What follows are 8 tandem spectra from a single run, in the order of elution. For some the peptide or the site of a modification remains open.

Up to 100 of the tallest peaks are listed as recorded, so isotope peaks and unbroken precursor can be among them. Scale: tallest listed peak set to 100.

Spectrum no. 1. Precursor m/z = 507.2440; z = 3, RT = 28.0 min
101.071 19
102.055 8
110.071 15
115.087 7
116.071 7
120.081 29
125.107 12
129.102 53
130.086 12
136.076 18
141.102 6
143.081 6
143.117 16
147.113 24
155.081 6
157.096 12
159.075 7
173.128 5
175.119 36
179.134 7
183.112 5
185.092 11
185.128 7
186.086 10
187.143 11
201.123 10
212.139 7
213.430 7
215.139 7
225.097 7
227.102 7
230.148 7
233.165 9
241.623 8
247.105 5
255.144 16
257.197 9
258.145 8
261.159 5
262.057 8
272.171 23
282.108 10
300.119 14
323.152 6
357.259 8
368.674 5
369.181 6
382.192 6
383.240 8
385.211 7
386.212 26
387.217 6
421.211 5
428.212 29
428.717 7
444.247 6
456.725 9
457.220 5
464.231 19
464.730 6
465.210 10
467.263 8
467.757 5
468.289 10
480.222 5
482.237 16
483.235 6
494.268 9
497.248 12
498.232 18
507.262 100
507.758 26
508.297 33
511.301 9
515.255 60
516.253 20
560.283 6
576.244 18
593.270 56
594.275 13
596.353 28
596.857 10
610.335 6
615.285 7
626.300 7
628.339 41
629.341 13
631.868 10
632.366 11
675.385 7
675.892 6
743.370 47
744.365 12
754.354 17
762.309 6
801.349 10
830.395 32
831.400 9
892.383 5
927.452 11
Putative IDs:
  KKGC(+47.98)QPSDIENPR [80%]
Identified fragments:
  175.119 y1
  272.171 y2
  386.212 y3
  515.255 y4
  628.339 y5
  743.370 y6
  830.395 y7
  927.452 y8
  464.231 y8(2+)
  257.197 b2
  129.102 b2(2+)
  465.210 b4
  593.270 b5
  892.383 b8
  255.144 y2-17
  497.248 y4-18
  498.232 y4-17
  610.335 y5-18
  576.244 b5-17
  157.096 PS-28 internal
  185.092 PS internal
  282.108 PSD-18 internal
  300.119 PSD internal
  101.071 Imm-Q
  102.055 Imm-E
  387.217 y3 M+1
  464.730 y8(2+) M+1
  516.253 y4 M+1
  594.275 b5 M+1
  629.341 y5 M+1
  831.400 y7 M+1

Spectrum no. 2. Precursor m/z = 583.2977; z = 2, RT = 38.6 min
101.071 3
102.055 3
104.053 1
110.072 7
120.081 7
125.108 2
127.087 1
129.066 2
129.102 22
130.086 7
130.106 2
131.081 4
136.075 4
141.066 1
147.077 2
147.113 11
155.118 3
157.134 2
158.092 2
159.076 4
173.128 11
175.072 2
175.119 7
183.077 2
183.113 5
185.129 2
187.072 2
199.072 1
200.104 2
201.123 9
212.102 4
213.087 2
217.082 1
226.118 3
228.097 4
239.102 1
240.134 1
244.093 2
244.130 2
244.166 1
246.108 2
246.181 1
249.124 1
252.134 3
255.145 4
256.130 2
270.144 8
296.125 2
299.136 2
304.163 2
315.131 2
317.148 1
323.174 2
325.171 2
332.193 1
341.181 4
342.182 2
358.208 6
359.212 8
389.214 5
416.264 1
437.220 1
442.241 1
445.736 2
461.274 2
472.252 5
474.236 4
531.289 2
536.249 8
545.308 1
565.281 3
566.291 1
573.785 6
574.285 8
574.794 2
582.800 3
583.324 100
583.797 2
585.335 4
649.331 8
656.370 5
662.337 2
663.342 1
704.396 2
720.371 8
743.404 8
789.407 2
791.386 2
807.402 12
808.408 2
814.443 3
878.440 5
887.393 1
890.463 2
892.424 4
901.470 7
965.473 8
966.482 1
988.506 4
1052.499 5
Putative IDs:
  LSSASAIM(+15.99)GNAK [99%]
Precursor error: -0.0 ppm
Cleavage: one end was not made by the enzyme
Identified fragments:
  147.113 y1
  332.193 y3
  389.214 y4
  536.249 y5
  649.331 y6
  325.171 y6(2+)
  720.371 y7
  807.402 y8
  878.440 y9
  965.473 y10
  1052.499 y11
  201.123 b2
  129.102 y1-18
  130.086 y1-17
  472.252 y5-64
  585.335 y6-64
  656.370 y7-64
  743.404 y8-64
  814.443 y9-64
  901.470 y10-64
  474.236 y10-18(2+)
  988.506 y11-64
  183.113 b2-18
  270.144 b3-18
  341.181 b4-18
  173.128 a2
  228.097 SSA-18 internal
  246.108 SSA internal
  104.053 Imm-M
  130.106 y1-18 M+1
  808.408 y8 M+1
  966.482 y10 M+1

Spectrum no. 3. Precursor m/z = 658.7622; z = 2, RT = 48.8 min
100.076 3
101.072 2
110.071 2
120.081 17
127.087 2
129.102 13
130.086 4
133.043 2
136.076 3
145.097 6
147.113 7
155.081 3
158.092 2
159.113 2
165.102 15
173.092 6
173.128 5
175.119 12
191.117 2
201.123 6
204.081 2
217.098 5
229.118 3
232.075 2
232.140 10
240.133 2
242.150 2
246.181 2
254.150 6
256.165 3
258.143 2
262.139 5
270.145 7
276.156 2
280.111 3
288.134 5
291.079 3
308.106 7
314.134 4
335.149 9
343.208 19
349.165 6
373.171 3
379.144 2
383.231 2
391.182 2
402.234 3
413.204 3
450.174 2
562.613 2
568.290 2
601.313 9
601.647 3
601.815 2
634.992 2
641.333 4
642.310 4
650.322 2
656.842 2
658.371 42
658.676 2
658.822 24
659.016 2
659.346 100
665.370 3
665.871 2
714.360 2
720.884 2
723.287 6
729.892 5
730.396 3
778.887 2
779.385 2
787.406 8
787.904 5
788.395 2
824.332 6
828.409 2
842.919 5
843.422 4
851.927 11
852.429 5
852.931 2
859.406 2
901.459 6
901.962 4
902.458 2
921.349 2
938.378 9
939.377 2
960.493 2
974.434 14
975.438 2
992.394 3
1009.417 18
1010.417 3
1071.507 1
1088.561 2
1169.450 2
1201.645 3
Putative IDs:
  FC(+57.02)ANTC(+71.04)VDC(+57.02)R [90%]
Precursor error: -0.7 ppm
Organism: Mus musculus
Identified fragments:
  175.119 y1
  335.149 y2
  450.174 y3
  723.287 y5
  824.332 y6
  938.378 y7
  1009.417 y8
  1169.450 y9
  308.106 b2
  379.144 b3
  158.092 y1-17
  921.349 y7-17
  992.394 y8-17
  280.111 a2
  120.081 Imm-F
  133.043 Imm-C(cam)
  939.377 y7 M+1
  1010.417 y8 M+1

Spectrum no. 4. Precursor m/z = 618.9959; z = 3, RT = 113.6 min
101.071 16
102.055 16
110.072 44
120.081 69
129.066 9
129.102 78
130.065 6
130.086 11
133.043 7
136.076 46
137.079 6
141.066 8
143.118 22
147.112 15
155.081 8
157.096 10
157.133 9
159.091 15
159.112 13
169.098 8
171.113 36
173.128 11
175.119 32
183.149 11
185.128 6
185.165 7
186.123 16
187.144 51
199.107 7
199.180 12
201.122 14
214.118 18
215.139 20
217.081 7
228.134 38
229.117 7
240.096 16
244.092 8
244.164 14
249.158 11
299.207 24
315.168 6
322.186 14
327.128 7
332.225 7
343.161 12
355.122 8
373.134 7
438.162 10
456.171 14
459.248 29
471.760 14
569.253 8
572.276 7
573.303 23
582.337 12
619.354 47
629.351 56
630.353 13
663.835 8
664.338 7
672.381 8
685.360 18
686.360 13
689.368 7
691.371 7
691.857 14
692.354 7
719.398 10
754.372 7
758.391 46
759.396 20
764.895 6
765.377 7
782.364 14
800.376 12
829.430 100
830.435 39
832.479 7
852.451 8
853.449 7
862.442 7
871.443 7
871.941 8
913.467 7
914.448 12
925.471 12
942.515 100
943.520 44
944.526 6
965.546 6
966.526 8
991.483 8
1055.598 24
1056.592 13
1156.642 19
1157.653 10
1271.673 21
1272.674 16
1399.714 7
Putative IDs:
  IGGVQ(+0.98)QDTILAEGLHFR [65%]
  IGGVQQ(+0.98)DTILAEGLHFR [30%]
The peaks do not settle the modification site.
Organism: Mus musculus
Identified fragments under the best match:
  175.119 y1
  322.186 y2
  459.248 y3
  629.351 y5
  758.391 y6
  829.430 y7
  942.515 y8
  471.760 y8(2+)
  1055.598 y9
  1156.642 y10
  1271.673 y11
  1399.714 y12
  764.895 y13(2+)
  871.443 y16(2+)
  171.113 b2
  228.134 b3
  800.376 b8
  913.467 b9
  691.371 y12-18(2+)
  691.857 y12-17(2+)
  862.442 y16-18(2+)
  782.364 b8-18
  143.118 a2
  129.102 GV-28 internal
  157.096 GV internal
  157.133 LA-28 internal
  185.128 LA internal
  187.144 TI-28 internal
  201.122 VQ(+0.98)-28 internal
  214.118 GGV internal
  215.139 TI internal
  217.081 DT internal
  229.117 VQ(+0.98) internal
  244.092 QD internal
  343.161 GGVQ(+0.98) internal
  373.134 Q(+0.98)QD internal
  101.071 Imm-Q
  102.055 Imm-E
  110.072 Imm-H
  120.081 Imm-F
  630.353 y5 M+1
  692.354 y12-17(2+) M+1
  759.396 y6 M+1
  830.435 y7 M+1
  871.941 y16(2+) M+1
  943.520 y8 M+1
  944.526 y8 M+2
  1157.653 y10 M+1
  1272.674 y11 M+1

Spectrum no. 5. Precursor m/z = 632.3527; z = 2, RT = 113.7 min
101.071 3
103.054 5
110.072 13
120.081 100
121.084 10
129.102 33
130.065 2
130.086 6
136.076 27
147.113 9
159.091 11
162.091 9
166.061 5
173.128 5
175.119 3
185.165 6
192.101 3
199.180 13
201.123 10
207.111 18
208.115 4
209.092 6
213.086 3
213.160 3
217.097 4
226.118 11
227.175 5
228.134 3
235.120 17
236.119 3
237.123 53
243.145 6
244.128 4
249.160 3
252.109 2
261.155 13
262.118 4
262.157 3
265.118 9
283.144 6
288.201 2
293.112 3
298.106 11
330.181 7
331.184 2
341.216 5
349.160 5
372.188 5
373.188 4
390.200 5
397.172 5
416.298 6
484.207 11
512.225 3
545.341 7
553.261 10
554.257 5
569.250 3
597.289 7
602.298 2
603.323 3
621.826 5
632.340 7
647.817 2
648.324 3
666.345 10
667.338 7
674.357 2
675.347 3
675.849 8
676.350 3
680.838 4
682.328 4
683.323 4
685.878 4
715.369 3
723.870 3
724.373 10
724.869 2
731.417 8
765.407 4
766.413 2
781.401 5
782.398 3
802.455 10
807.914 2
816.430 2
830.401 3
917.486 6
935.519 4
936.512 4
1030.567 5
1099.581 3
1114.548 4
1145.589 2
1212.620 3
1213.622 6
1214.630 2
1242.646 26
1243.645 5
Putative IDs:
  LININVLSVC(+47.98)K [40%]
Identified fragments:
  147.113 y1
  298.106 y2
  397.172 y3
  484.207 y4
  597.289 y5
  227.175 b2
  341.216 b3
  129.102 y1-18
  130.086 y1-17
  1099.581 b10-18
  199.180 a2

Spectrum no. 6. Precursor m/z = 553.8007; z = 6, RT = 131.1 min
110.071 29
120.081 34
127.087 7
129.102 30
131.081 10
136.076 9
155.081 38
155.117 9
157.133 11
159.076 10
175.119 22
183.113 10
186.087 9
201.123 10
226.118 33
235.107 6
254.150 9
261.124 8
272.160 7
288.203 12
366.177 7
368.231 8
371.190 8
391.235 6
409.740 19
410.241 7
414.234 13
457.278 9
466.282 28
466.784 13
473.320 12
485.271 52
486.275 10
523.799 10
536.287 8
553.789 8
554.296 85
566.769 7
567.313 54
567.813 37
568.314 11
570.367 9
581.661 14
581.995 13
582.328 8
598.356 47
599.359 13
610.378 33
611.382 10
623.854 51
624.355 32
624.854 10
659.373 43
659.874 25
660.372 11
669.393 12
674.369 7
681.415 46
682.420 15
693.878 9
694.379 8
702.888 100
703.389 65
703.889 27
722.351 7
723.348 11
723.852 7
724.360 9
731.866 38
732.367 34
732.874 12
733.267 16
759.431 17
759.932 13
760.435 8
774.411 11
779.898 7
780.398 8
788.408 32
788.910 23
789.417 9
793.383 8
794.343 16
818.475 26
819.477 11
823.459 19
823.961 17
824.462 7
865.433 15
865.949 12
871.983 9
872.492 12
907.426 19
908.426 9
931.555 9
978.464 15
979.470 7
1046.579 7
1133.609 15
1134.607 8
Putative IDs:
  KVADALANAAGHLDDLPGALSALSDLHAHK(+57.02)LR [75%]
  KVADALANAAGHLDDLPGALSALSDLHAH(+57.02)KLR [10%]
The peaks do not settle the modification site.
Identified fragments under the best match:
  175.119 y1
  288.203 y2
  473.320 y3
  610.378 y4
  681.415 y5
  818.475 y6
  409.740 y6(2+)
  931.555 y7
  466.282 y7(2+)
  1046.579 y8
  523.799 y8(2+)
  1133.609 y9
  567.313 y9(2+)
  623.854 y10(2+)
  659.373 y11(2+)
  702.888 y12(2+)
  759.431 y13(2+)
  823.459 y15(2+)
  871.983 y16(2+)
  581.661 y16(3+)
  414.234 b4
  485.271 b5
  598.356 b6
  669.393 b7
  731.866 b15(2+)
  788.408 b16(2+)
  693.878 y12-18(2+)
  723.348 b15-17(2+)
  779.898 b16-17(2+)
  457.278 a5
  127.087 PG-28 internal
  131.081 SA-28 internal
  155.081 PG internal
  159.076 SA internal
  183.113 LS-18 internal
  186.087 AN internal
  201.123 LS internal
  226.118 PGA internal
  254.150 ALS-18 internal
  272.160 ALS internal
  366.177 HLD internal
  371.190 ADAL internal
  110.071 Imm-H
  410.241 y6(2+) M+1
  466.784 y7(2+) M+1
  486.275 b5 M+1
  567.813 y9(2+) M+1
  568.314 y9(2+) M+2
  581.995 y16(3+) M+1
  582.328 y16(3+) M+2
  599.359 b6 M+1
  611.382 y4 M+1
  624.355 y10(2+) M+1
  624.854 y10(2+) M+2
  659.874 y11(2+) M+1
  660.372 y11(2+) M+2
  682.420 y5 M+1
  694.379 y12-18(2+) M+1
  703.389 y12(2+) M+1
  703.889 y12(2+) M+2
  723.852 b15-17(2+) M+1
  724.360 b15-17(2+) M+2
  732.367 b15(2+) M+1
  732.874 b15(2+) M+2
  759.932 y13(2+) M+1
  760.435 y13(2+) M+2
  780.398 b16-17(2+) M+1
  788.910 b16(2+) M+1
  789.417 b16(2+) M+2
  819.477 y6 M+1
  823.961 y15(2+) M+1
  824.462 y15(2+) M+2
  872.492 y16(2+) M+1
  1134.607 y9 M+1

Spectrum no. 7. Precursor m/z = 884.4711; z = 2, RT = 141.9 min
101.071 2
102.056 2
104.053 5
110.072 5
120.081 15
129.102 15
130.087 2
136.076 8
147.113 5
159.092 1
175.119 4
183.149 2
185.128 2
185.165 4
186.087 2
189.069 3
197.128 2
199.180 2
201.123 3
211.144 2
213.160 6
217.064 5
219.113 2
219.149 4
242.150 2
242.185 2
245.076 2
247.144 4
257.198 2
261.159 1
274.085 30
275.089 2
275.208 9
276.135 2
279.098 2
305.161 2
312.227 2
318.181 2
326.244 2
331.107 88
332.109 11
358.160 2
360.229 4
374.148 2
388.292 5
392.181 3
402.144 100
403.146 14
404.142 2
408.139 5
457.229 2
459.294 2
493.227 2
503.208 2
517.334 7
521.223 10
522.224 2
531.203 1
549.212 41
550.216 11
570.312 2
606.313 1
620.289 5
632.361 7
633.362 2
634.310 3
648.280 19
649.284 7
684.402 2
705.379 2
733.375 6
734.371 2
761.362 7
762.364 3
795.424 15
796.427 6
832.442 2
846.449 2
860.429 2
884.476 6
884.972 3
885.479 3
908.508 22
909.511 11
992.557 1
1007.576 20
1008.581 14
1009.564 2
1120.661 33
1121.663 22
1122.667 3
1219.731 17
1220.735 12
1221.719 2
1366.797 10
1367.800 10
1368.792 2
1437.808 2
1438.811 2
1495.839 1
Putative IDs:
  (+27.99)-GMGGAFVLVLYDEIKK [90%]
Precursor error: -0.0 ppm
Identified fragments:
  147.113 y1
  275.208 y2
  388.292 y3
  517.334 y4
  632.361 y5
  795.424 y6
  908.508 y7
  1007.576 y8
  1120.661 y9
  1219.731 y10
  1366.797 y11
  217.064 b2
  274.085 b3
  331.107 b4
  402.144 b5
  549.212 b6
  648.280 b7
  761.362 b8
  860.429 b9
  129.102 y1-18
  130.087 y1-17
  257.198 y2-18
  531.203 b6-18
  189.069 a2
  374.148 a5
  620.289 a7
  832.442 a9
  884.476 precursor(2+)
  185.165 VL-28 internal
  186.087 GGA internal
  213.160 VL internal
  219.113 AF internal
  219.149 FV-28 internal
  242.185 IK internal
  245.076 DE internal
  247.144 FV internal
  276.135 GAF internal
  279.098 YD internal
  312.227 VLV internal
  318.181 AFV internal
  326.244 LVL internal
  358.160 DEI internal
  360.229 FVL internal
  392.181 LYD internal
  408.139 YDE internal
  459.294 FVLV internal
  521.223 LYDE internal
  102.056 Imm-E
  104.053 Imm-M
  120.081 Imm-F
  136.076 Imm-Y
  275.089 b3 M+1
  332.109 b4 M+1
  403.146 b5 M+1
  522.224 LYDE internal M+1
  550.216 b6 M+1
  633.362 y5 M+1
  649.284 b7 M+1
  762.364 b8 M+1
  796.427 y6 M+1
  884.972 precursor(2+) M+1
  885.479 precursor(2+) M+2
  909.511 y7 M+1
  1008.581 y8 M+1
  1121.663 y9 M+1
  1122.667 y9 M+2
  1220.735 y10 M+1
  1367.800 y11 M+1
  1368.792 y11 M+2

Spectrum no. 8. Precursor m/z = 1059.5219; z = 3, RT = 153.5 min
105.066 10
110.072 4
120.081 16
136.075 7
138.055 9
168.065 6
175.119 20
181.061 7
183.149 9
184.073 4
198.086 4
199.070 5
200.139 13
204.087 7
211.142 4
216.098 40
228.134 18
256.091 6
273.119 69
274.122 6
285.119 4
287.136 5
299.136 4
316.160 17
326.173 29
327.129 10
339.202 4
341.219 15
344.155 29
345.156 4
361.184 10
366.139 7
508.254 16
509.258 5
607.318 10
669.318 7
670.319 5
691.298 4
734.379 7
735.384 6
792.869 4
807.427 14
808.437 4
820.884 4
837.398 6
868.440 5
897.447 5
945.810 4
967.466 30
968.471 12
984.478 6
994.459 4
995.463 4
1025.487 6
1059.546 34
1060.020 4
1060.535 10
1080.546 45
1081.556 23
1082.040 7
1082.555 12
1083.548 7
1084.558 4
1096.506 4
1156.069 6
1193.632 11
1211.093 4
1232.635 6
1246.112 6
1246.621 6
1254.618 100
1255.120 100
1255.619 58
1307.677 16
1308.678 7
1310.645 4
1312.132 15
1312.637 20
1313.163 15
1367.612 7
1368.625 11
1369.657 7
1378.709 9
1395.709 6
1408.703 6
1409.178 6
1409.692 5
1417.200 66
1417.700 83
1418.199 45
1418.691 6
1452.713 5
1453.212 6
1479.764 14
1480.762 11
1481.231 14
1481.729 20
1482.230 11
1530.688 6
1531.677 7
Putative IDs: unidentified

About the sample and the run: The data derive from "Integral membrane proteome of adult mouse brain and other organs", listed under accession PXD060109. Species of origin: Mus musculus. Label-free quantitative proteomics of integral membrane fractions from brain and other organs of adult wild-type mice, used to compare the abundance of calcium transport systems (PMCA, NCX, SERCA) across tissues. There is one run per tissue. Sample conditions: genotype: wild type; material: lung; extract: integral membrane fraction (carbonate-extracted); time: adult. Digestion enzyme: trypsin.